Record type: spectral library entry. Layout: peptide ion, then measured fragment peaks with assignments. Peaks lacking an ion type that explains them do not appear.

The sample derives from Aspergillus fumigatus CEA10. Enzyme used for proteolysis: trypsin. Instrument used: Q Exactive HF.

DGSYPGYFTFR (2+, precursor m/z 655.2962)
120.081/19.2 (imm F)
136.076/80.7 (imm Y)
145.060/9.8 (a2)
155.081/9.1 (int. PG)
173.056/11.2 (b2)
242.075/19.6 (b3-H2O)
260.087/23.0 (b3)
423.229/9.6 (y3)
570.299/10.1 (y4)
790.394/23.8 (y6)
887.441/100.0 (y7)
Chance of being right: 99%